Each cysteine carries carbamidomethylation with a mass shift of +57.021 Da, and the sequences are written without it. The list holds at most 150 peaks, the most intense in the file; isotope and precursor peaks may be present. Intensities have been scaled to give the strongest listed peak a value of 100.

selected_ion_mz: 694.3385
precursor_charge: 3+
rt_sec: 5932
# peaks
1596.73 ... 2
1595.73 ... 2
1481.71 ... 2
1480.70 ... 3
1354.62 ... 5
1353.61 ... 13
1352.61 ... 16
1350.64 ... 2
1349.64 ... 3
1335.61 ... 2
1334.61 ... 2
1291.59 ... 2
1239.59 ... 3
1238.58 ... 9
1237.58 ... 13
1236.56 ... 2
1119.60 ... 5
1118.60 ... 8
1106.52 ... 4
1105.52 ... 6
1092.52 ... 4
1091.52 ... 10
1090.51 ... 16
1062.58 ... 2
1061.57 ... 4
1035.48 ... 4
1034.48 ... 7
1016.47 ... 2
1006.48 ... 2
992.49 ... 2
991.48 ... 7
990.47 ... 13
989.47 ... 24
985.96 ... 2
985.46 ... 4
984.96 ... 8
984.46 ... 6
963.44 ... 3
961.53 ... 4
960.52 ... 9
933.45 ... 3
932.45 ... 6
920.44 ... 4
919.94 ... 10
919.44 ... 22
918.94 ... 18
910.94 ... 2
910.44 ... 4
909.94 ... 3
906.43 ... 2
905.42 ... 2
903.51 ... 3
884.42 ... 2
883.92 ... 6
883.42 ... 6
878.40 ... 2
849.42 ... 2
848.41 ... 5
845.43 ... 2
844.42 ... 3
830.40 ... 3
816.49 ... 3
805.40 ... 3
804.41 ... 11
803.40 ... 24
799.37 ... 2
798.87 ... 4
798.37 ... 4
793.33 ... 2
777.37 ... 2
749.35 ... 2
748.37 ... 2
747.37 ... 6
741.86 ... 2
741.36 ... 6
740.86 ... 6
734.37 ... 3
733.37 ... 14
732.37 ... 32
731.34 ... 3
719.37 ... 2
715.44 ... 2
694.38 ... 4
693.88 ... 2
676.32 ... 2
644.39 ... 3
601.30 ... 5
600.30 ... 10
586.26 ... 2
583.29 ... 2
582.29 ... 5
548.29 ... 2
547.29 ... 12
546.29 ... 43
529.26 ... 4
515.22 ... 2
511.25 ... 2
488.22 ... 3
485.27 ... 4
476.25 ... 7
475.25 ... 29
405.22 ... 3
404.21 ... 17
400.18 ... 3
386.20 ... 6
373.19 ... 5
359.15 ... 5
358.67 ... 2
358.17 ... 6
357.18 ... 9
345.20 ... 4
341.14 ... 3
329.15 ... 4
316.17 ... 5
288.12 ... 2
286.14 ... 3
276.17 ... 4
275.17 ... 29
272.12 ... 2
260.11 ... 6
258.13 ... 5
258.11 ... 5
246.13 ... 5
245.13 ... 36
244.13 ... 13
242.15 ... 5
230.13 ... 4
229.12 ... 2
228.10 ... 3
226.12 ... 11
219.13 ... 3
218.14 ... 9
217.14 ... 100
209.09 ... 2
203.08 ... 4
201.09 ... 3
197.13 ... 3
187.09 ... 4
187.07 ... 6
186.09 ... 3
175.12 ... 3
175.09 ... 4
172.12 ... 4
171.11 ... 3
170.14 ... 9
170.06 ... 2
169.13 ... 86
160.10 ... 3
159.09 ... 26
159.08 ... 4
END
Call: IMAGLDKDFTGEAWAAEGAK, probability 99%
PTMs: none
Calculated mass: 2079.9935 Da
Error: +0.1 ppm
Share of listed intensity explained: 73%
Bond coverage: 17 of 19
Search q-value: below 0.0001
Source protein: Energy-dependent translational throttle protein EttA (ettA, Q5LW96)
Species: Ruegeria pomeroyi
Measured neutral mass: 2079.994 Da
Peak assignments:
217.14: a2
546.29: y6
245.13: b2
732.37: y7
275.17: y3
475.25: y5
159.09: W immonium
989.47: y10
803.40: y8
919.44: y18^2 isotope
918.94: y18^2
404.21: y4
1352.61: y13
1090.51: y11
733.37: y7 isotope
1237.58: y12
990.47: y10 isotope
244.13: int. DK
1353.61: y13 isotope
547.29: y6 isotope
804.41: y8 isotope
919.94: y18^2 2nd isotope
1091.52: y11 isotope
218.14: a2 isotope
357.18: int. AGLD
1238.58: y12 isotope
984.96: y19^2 isotope
476.25: y5 isotope
991.48: y10 2nd isotope
358.17: y7-NH3^2
260.11: int. MAG
984.46: y19^2
386.20: y4-H2O
883.42: y17^2
187.07: int. GE
932.45: y9
741.36: y14^2 isotope
740.86: y14^2
883.92: y17^2 isotope
359.15: int. DKD
242.15: int. AGL
316.17: b3
1354.62: y13 2nd isotope
258.11: int. GEA
373.19: b4
246.13: b2 isotope
258.13: int. AW
203.08: int. MA
1092.52: y11 2nd isotope
175.09: int. MA-CO
159.08: int. TG
920.44: y18^2 3rd isotope
798.37: y15^2
985.46: y19^2 2nd isotope
529.26: y6-NH3
910.44: y18-NH3^2
230.13: int. AW-CO
345.20: a4
276.17: y3 isotope
798.87: y15^2 isotope
1239.59: y12 2nd isotope
286.14: int. GLD
844.42: b8
201.09: int. EA
933.45: y9 isotope
1349.64: b13
909.94: y18-H2O^2
405.22: y4 isotope
171.11: int. GL
734.37: y7 2nd isotope
1480.70: y14
160.10: W immonium isotope
805.40: y8 2nd isotope
1595.73: y15
799.37: y15^2 2nd isotope
1350.64: b13 isotope
741.86: y14^2 2nd isotope
358.67: y7-NH3^2 isotope
910.94: y18-NH3^2 isotope
884.42: y17^2 2nd isotope
1481.71: y14 isotope
229.12: int. LD
1596.73: y15 isotope
1334.61: y13-H2O
288.12: int. TGE
272.12: int. AAE
992.49: y10 3rd isotope
1335.61: y13-H2O isotope
985.96: y19^2 3rd isotope
845.43: b8 isotope
548.29: y6 2nd isotope

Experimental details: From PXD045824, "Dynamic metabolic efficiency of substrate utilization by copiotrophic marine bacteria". Organisms in this study: Alteromonas macleodii and Ruegeria pomeroyi DSS-3. Digestion was done with trypsin. The instrument in this experiment was Orbitrap Fusion.